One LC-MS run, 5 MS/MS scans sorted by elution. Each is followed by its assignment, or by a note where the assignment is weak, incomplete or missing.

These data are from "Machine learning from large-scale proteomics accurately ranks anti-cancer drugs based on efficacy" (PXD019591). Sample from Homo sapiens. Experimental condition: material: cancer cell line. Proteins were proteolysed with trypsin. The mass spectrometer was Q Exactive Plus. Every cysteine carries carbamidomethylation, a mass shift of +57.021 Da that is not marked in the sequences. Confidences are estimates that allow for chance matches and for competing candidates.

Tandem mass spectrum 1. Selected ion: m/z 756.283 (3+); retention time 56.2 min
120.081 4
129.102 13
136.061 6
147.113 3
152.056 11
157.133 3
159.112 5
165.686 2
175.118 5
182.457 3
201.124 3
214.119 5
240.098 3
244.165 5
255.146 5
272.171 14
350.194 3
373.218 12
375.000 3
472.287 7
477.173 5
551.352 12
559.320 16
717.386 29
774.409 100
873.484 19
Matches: no confident match
Neutral mass: 2265.827 Da

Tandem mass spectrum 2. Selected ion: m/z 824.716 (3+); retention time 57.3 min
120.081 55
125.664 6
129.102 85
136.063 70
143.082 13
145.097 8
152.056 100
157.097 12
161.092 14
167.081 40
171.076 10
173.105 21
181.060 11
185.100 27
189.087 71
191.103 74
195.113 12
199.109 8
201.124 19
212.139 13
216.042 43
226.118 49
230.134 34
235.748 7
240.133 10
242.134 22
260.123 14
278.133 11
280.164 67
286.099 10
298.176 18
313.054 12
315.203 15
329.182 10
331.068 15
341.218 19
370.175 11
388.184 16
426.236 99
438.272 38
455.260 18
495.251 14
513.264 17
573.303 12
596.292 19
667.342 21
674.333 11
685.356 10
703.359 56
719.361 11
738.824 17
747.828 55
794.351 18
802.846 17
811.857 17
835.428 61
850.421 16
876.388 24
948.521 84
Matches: {"KTPQGPPEIYS(ph)DTQFPSLQSTA": "weak, 55%", "KTPQGPPEIY(ph)SDTQFPSLQSTA": "very weak, 30%"}
Source protein: Protein CDV3 homolog (CDV3, Q9UKY7) | Neutral mass: 2471.126 Da
Matched peaks for the first candidate: {"191.10": "y2", "278.13": "y3", "703.36": "y7", "850.42": "y8", "455.26": "b4", "835.43": "b8", "948.52": "b9", "747.83": "b13(2+)", "811.86": "b14(2+)", "260.12": "y3-H2O", "388.18": "y4-H2O", "685.36": "y7-H2O", "212.14": "b2-H2O", "495.25": "b5-NH3", "738.82": "b13-H2O(2+)", "802.85": "b14-H2O(2+)", "876.39": "b15-H2O(2+)", "280.16": "int. PSL-H2O", "298.18": "int. PSL", "329.18": "int. SLQ", "426.24": "int. PSLQ", "513.26": "int. PSLQS", "120.08": "F immonium"}

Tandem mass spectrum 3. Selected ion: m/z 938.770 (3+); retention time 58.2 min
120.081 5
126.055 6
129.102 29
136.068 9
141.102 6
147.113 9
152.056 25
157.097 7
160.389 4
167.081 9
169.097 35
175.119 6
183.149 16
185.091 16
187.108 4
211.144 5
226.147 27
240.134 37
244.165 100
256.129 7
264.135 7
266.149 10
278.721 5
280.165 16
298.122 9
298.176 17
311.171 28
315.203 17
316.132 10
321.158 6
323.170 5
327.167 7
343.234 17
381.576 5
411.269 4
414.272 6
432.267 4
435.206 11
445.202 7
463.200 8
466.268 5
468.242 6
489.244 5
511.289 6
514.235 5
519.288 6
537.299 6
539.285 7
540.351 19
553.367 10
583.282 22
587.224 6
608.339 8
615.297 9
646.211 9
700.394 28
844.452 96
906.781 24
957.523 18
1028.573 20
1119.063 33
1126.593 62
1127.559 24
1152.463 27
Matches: {"T(ph)EN(deam)GTCPSPPQPLSPAAALGSGSAAAVPK": "strong, 90%"}
Mods: phosphorylation on T1 and deamidation on N3 | Theoretical neutral mass: 2813.2943 Da | Source protein: Forkhead box protein C1 (FOXC1, Q12948) | Neutral mass: 2813.288 Da
Matched peaks: {"147.11": "y1", "244.17": "y2", "343.23": "y3", "414.27": "y4", "700.39": "y8", "844.45": "y10", "1028.57": "y12", "129.10": "y1-H2O", "646.21": "b6-H3PO4", "1152.46": "b11-H3PO4", "240.13": "int. PAA", "256.13": "int. SPA", "280.17": "int. PLS-H2O", "298.18": "int. PLS", "311.17": "int. PAAA", "323.17": "int. PPQ", "327.17": "int. SPAA", "466.27": "int. PLSPA", "537.30": "int. PLSPAA"}

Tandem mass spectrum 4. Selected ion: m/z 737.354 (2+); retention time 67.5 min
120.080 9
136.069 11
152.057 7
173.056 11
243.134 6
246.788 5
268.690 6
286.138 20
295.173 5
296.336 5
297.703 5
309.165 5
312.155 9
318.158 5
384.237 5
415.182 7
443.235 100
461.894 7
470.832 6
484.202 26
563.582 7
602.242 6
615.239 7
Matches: {"(carb)-ELESMIGIDPGNR": "weak, 40%"}
Neutral mass: 1472.693 Da
Matched peaks: {"443.24": "y4", "173.06": "b1", "286.14": "b2", "415.18": "b3", "484.20": "b4-H2O", "615.24": "b5-H2O", "243.13": "int. LE"}

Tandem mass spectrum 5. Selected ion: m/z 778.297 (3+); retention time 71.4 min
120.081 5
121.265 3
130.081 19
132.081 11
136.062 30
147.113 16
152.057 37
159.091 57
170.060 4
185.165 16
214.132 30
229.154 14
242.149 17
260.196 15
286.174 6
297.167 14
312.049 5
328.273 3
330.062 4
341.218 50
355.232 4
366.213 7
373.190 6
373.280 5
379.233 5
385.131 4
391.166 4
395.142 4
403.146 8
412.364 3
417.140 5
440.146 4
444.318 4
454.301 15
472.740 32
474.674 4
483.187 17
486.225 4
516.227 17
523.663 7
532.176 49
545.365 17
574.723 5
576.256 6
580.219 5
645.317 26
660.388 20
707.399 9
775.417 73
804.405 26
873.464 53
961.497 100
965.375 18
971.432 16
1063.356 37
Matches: {"RGT(ph)GQS(ph)DDS(ph)DIWDDTALIK": "moderate, 80%"}
Neutral mass: 2331.869 Da
Matched peaks: {"147.11": "y1", "260.20": "y2", "373.28": "y3", "444.32": "y4", "545.37": "y5", "660.39": "y6", "775.42": "y7", "961.50": "y8", "214.13": "b2", "395.14": "b3", "580.22": "b5", "472.74": "y8-NH3(2+)", "297.17": "b3-H3PO4", "440.15": "b8-H3PO4(2+)", "286.17": "int. TAL", "403.15": "int. DDTA", "417.14": "int. WDD", "159.09": "W immonium"}